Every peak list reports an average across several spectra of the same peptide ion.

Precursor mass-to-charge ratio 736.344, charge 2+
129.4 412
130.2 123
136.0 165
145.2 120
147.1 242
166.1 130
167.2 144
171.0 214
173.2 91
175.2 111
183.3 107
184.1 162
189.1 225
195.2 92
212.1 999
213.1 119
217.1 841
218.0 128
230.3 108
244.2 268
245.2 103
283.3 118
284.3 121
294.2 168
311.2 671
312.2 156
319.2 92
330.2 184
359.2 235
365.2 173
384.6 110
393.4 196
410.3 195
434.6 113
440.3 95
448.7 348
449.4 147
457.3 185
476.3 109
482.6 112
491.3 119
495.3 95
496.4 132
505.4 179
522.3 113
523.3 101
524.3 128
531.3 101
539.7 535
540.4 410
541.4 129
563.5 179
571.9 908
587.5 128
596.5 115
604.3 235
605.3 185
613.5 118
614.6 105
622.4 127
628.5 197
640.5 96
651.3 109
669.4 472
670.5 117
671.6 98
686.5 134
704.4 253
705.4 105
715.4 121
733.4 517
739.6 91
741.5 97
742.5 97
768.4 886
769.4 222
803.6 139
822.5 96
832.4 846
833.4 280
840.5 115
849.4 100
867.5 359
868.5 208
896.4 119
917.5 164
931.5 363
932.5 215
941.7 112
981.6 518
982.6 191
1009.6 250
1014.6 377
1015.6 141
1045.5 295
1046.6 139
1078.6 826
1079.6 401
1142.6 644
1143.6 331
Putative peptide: TDLPNVVEM[+15.9949]YM[+15.9949]K (0.99)
Modifications: oxidation on M9 and oxidation on M11 | Formula: C63H102N14O22S2 | Monoisotopic mass: 1470.6735 Da | Intensity explained: 31% | Bonds covered: 10 of 11 | From protein: Alcohol dehydrogenase 2 (ADH2, P04707) | Location: 329-340 | Residues whose order the peaks leave open: T1-D2
Labelled peaks: 571.9 (y9++), 832.4 (y6+), 217.1 (b2+), 1142.6 (y9+), 733.4 (y5+), 931.5 (y7+), 1143.6 (y9+ iso1), 1045.5 (y8+), 833.4 (y6+ iso1), 147.1 (y1+), 604.3 (y4+), 189.1 (a2+), 932.5 (y7+ iso1), 628.5 (y10++), 457.3 (y3+), 330.2 (b3+), 294.2 (y2+), 136.0 (imm(Y)), 1046.6 (y8+ iso1), 524.3 (b5-NH3+), 622.4 (b6-H2O+), 640.5 (b6+)

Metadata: Derived from Zea mays. For these spectra the fragmentation method was HCD. Fragment m/z values are accurate only to about 0.5.